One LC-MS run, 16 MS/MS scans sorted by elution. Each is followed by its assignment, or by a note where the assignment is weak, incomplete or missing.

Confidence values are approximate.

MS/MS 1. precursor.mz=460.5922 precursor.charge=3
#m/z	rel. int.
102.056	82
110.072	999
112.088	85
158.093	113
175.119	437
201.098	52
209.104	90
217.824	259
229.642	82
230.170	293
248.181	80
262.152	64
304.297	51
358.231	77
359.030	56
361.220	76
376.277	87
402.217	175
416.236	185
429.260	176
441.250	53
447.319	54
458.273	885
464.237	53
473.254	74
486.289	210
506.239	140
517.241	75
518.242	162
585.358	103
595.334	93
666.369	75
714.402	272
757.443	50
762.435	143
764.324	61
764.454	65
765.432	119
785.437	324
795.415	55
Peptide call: [+229.1629]-QQVEAHPVSR
P(correct): 99%
Intensity explained: 69%; Species: Rattus norvegicus
Peak identities:
110.072: Imm-H
458.273: y4
175.119: y1
785.437: b5
230.170: cleaved tag
714.402: b4
486.289: b2
158.093: y1-NH3
585.358: b3
595.334: y5
209.104: internal AH
112.088: Imm-R-NH3
102.056: Imm-E
229.642: y4++
358.231: b1
361.220: y3
666.369: y6
262.152: y2
795.415: y7
441.250: y4-NH3
757.443: a5

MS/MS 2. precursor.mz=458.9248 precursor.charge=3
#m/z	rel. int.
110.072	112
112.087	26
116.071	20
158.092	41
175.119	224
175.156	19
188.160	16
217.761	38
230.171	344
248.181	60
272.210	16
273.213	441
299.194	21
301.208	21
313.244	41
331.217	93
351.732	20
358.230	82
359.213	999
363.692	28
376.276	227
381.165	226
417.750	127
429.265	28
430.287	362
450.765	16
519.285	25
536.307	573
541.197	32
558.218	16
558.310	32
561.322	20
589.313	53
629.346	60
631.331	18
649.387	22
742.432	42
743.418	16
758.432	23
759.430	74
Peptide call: [+229.1629]-SGSQHIC[+57.0215]K[+229.1629]
P(correct): 98%
Intensity explained: 30%; Species: Rattus norvegicus
Peak identities:
536.307: y2
230.171: cleaved tag
376.276: y1
110.072: Imm-H
589.313: b4
363.692: b5++
519.285: y2-NH3
649.387: y3
561.322: a4

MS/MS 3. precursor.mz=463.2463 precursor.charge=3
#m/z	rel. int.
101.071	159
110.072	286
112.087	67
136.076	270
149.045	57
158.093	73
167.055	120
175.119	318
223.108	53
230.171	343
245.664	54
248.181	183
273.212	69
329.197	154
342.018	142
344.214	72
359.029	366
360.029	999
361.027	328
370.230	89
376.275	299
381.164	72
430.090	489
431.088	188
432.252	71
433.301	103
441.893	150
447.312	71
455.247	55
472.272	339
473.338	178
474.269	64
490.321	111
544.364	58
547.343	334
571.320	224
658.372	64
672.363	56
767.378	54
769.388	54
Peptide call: [+229.1629]-NQPM[+15.9949]TPEAVR
P(correct): 99%
Intensity explained: 24%; Species: Rattus norvegicus
Peak identities:
230.171: cleaved tag
472.272: b2
175.119: y1
571.320: y5
101.071: Imm-Q
158.093: y1-NH3
344.214: b1
112.087: Imm-R-NH3
474.269: y4
672.363: y6
455.247: b2-NH3

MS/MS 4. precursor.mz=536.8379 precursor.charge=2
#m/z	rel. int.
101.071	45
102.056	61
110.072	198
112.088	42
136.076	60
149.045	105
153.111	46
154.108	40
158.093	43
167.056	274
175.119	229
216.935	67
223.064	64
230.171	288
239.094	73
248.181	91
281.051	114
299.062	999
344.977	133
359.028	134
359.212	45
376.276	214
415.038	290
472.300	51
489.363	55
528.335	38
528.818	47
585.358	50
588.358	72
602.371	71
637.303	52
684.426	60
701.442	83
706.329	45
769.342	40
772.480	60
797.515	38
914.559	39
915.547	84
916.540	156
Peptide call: [+229.1629]-VQQVLTR
P(correct): 85%
Intensity explained: 17%
Peak identities:
230.171: cleaved tag
175.119: y1
684.426: b4
585.358: b3
101.071: Imm-Q
158.093: y1-NH3
112.088: Imm-R-NH3
797.515: b5

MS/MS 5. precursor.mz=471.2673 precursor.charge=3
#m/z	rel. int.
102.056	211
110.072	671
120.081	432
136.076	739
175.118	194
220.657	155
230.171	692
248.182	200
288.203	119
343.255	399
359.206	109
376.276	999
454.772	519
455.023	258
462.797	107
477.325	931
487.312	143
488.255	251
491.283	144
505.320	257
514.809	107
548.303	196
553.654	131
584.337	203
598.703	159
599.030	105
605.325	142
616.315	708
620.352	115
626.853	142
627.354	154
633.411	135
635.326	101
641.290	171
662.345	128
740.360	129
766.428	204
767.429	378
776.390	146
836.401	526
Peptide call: [+229.1629]-AAEDYGVTK[+229.1629]
P(correct): 99%
Intensity explained: 43%
Peak identities:
376.276: y1
477.325: y2
136.076: Imm-Y
616.315: b4
230.171: cleaved tag
836.401: b6
102.056: Imm-E
633.411: y4

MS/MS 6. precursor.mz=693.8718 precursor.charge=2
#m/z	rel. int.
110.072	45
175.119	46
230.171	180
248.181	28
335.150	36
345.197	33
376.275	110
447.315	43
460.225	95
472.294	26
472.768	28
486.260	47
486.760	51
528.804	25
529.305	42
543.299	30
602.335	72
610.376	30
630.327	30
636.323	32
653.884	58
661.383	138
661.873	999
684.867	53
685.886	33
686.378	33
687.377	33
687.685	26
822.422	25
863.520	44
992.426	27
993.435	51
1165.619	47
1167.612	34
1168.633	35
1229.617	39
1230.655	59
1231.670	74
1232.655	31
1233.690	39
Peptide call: [+229.1629]-DDGIM[+15.9949]YAK[+229.1629]
P(correct): 90%
Intensity explained: 58%
Peak identities:
661.873: p-CH4SO++
230.171: cleaved tag
376.275: y1
460.225: b2
602.335: a4
684.867: p-H2O++
863.520: y6-CH4SO
447.315: y2
345.197: b1
610.376: y3
630.327: b4

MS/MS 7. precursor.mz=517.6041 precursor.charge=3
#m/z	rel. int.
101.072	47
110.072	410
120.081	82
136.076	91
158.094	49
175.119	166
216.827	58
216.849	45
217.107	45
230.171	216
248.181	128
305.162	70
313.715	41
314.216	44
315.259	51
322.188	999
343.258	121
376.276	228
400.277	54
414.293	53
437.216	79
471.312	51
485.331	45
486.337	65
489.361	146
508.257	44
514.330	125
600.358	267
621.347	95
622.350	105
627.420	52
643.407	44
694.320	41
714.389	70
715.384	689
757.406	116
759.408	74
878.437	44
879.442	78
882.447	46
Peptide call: [+229.1629]-IQMSNLM[+15.9949]NQAR
P(correct): 35%
Alternatives: [+229.1629]-IQM[+15.9949]SNLMNQAR (25%)
The site of the modification is ambiguous.
Peak identities (first sequence):
230.171: cleaved tag
175.119: y1
343.258: b1
471.312: b2
315.259: a1
158.094: y1-NH3
101.072: Imm-Q

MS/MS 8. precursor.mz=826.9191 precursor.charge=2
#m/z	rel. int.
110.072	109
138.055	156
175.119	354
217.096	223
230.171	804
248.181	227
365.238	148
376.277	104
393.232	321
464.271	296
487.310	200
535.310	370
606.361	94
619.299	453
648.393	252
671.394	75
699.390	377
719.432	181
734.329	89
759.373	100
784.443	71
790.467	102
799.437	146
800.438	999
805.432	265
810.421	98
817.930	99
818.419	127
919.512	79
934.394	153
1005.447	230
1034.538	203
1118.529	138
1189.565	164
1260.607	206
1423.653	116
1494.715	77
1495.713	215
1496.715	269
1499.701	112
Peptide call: [+229.1629]-YAALAAEDC[+57.0215]AAAAR
P(correct): 99%
Intensity explained: 50%
Peak identities:
230.171: cleaved tag
619.299: y6
535.310: b3
175.119: y1
393.232: b1
464.271: b2
648.393: b4
1005.447: y10
1260.607: y13
1034.538: b8
719.432: b5
1189.565: y12
365.238: a1
1118.529: y11
790.467: b6
734.329: y7
919.512: b7

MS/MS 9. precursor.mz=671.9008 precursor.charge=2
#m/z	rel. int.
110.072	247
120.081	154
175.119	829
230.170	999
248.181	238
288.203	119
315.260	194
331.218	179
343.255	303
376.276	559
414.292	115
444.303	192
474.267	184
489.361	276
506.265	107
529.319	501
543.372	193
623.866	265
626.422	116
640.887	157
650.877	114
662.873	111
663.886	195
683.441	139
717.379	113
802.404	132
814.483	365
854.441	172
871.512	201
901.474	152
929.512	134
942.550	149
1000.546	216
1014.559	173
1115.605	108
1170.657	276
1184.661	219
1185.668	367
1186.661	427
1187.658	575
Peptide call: [+229.1629]-IADMGHLK[+229.1629]
P(correct): 99%
Intensity explained: 43%; Species: Rattus norvegicus
Peak identities:
230.170: cleaved tag
376.276: y1
529.319: b3
814.483: y5
343.255: b1
489.361: y2
110.072: Imm-H
1000.546: y7
315.260: a1
854.441: b6
683.441: y4
929.512: y6
626.422: y3
414.292: b2
717.379: b5
Likely interfering peptide: [+229.1629]-TLVQAEALDR/2 at m/z 672.89, with y1 175.119, b2 444.303, y4 474.267, b3 543.372, y7 802.404, b6 871.512, y8 901.474, b7 942.550, y9 1014.559, b9 1170.657

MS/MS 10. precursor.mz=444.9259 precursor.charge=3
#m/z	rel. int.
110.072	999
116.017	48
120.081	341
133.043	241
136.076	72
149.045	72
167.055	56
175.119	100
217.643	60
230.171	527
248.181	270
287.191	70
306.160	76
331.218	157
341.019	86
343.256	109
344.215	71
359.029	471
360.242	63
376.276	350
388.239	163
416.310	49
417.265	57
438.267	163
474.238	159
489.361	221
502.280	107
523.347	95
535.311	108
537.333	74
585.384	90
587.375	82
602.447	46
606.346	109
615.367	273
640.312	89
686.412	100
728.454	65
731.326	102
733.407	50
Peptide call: [+229.1629]-DEPC[+57.0215]LLK[+229.1629]
P(correct): 90%
Intensity explained: 26%; Species: Rattus norvegicus
Peak identities:
230.171: cleaved tag
376.276: y1
133.043: Imm-C(cam)
489.361: y2
474.238: b2
731.326: b4
602.447: y3

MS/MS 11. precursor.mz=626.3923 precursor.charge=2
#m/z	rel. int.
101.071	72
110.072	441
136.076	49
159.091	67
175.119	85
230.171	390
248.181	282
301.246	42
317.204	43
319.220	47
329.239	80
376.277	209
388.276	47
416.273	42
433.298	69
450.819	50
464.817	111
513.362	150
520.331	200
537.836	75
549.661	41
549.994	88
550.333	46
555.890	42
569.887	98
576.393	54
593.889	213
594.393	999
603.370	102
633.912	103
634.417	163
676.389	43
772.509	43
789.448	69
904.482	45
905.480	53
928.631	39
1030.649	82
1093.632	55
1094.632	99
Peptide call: [+229.1629]-SVLM[+15.9949]SLK[+229.1629]
P(correct): 90%
Intensity explained: 36%; Species: Rattus norvegicus
Peak identities:
594.393: p-CH4SO++
230.171: cleaved tag
376.277: y1
576.393: y3
388.276: a2
676.389: b4
317.204: b1
416.273: b2

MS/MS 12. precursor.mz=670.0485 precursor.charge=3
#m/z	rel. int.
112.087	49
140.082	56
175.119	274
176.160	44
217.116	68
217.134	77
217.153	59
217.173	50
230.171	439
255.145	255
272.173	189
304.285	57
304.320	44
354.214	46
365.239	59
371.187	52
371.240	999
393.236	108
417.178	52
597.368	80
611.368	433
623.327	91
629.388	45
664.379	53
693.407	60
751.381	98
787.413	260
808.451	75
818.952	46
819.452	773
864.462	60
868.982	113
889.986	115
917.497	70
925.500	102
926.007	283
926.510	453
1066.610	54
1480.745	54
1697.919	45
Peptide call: [+229.1629]-YTEQLK[+229.1629]PFGDVPR
P(correct): 99%
Intensity explained: 73%; Species: Rattus norvegicus
Peak identities:
371.240: y3
819.452: b10++
230.171: cleaved tag
611.368: b6++
175.119: y1
787.413: y7
255.145: y2-NH3
272.173: y2
868.982: b11++
393.236: b1
751.381: b4
623.327: b3
808.451: y12++
917.497: b12++
693.407: y10++
864.462: b5
365.239: a1
664.379: p-NH3+++
417.178: internal PFGD
112.087: Imm-R-NH3
354.214: y3-NH3
629.388: y9++

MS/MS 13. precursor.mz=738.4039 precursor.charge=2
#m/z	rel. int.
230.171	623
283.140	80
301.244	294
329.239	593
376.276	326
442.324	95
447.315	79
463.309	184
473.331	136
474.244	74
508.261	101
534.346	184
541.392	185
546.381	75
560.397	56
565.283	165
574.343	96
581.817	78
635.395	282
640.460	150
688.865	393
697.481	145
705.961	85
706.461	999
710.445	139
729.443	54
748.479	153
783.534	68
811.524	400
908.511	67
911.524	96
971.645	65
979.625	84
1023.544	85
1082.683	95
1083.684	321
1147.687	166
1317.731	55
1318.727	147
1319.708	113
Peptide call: [+229.1629]-GYDGFFSPK[+229.1629]
P(correct): 90%
Intensity explained: 18%; Species: Rattus norvegicus
Peak identities:
230.171: cleaved tag
376.276: y1
565.283: b3
473.331: y2
911.524: y6

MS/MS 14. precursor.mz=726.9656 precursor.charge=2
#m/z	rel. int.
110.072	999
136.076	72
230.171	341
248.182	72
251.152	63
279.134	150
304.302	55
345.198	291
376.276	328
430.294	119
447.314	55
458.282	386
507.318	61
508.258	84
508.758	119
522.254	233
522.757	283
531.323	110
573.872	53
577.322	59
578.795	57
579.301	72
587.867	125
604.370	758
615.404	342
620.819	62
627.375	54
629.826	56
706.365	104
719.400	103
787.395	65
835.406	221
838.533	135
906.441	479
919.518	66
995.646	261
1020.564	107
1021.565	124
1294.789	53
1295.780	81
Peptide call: [+229.1629]-DIPAVLPAAK[+229.1629]
P(correct): 99%
Intensity explained: 29%; Species: Rattus norvegicus
Peak identities:
458.282: b2
615.404: y4
230.171: cleaved tag
376.276: y1
345.198: b1
995.646: y8
838.533: b6
447.314: y2

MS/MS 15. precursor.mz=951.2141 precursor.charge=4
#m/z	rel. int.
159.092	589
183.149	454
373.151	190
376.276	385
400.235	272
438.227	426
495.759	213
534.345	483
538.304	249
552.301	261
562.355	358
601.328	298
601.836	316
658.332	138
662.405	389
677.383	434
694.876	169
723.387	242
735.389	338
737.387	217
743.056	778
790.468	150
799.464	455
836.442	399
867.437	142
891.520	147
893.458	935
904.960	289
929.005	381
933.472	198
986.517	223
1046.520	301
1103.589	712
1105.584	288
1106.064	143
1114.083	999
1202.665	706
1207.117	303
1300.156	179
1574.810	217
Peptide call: [+229.1629]-SEPDK[+229.1629]ADPFSFEGPEIVDC[+57.0215]DGC[+57.0215]TIDWK[+229.1629]
P(correct): 90%
Intensity explained: 25%; Species: Rattus norvegicus
Peak identities:
159.092: Imm-W
677.383: y3
376.276: y1
562.355: y2
1046.520: b15++
601.328: b7++
904.960: b12++
723.387: b9++
933.472: b13++
790.468: y4
891.520: y5
658.332: b4

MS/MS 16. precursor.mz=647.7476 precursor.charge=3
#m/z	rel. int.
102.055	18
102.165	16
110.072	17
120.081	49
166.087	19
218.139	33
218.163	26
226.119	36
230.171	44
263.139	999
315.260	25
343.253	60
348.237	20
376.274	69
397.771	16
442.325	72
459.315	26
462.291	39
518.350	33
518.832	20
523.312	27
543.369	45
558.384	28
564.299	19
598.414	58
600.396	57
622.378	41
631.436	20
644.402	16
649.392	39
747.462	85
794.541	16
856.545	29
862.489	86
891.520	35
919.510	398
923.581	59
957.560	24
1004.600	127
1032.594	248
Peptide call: [+229.1629]-ILAAPVELALVVM[+15.9949]K[+229.1629]
P(correct): 90%
Intensity explained: 15%
Peak identities:
376.274: y1
343.253: b1
923.581: b7
598.414: b4
230.171: cleaved tag
622.378: y3
558.384: y3-CH4SO
523.312: y2
459.315: y2-CH4SO
315.260: a1
102.055: Imm-E
794.541: b6

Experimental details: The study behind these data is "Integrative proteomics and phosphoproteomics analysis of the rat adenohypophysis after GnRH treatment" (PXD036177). Biological source: Rattus norvegicus. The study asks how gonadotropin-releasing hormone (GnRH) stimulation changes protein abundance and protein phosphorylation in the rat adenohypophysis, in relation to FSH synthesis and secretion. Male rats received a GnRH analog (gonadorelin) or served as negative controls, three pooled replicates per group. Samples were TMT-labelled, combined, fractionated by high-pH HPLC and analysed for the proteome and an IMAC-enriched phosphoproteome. The sample: material: adenohypophysis; multiplexed conditions: negative control and GnRH (gonadorelin) treated. Enzyme: trypsin. MS/MS on Q Exactive HF, fragmentation by HCD.